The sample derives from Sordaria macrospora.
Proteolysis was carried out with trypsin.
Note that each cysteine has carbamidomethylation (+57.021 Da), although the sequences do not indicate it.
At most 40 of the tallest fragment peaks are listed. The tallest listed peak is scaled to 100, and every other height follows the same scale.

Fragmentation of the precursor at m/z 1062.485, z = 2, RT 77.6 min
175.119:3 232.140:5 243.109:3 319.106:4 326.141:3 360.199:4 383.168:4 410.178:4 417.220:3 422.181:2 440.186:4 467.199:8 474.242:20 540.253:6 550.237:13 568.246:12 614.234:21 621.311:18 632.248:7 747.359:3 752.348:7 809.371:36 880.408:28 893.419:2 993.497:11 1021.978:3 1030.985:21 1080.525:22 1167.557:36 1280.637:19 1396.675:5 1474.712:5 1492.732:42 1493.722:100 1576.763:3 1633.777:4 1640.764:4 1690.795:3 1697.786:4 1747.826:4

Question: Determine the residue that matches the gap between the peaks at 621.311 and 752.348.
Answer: The observed gap, 131.037, agrees with the residue mass of methionine (M), 131.040.

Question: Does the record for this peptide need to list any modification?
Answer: Modified: yes (oxidation on M9).

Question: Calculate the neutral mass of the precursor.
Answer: 2122.955 Da, obtained as 2 × (m/z − 1.00728).

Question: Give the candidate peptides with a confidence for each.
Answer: GAGGAGGGM[Oxidation]PDLSSLAGMFGGGAGR [99%]

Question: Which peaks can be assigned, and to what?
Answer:
175.119 y1
232.140 y2
243.109 b4
319.106 GGGM[Oxidation] internal
360.199 y4
410.178 b7-H2O
417.220 y5
467.199 b8-H2O
474.242 y6
568.246 b9-CH4SO
614.234 b9-H2O
621.311 y7
632.248 b9
752.348 y8
809.371 y9
880.408 y10
993.497 y11
1080.525 y12
1167.557 y13
1280.637 y14
1474.712 y16-H2O
1492.732 y16

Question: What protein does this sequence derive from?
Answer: SGTA homodimerisation domain-containing protein (SMACR_03770, A0A8S8ZHQ7), residues 283 to 307.

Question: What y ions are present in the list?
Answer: y1, y2, y4, y5, y6, y7, y8, y9, y10, y11, y12, y13, y14 and y16.

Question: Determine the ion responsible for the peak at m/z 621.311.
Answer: What appears at m/z 621.311 is y7, namely the last 7 residues (FGGGAGR), charge 1+.

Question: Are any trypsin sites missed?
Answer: Missed cleavages: none.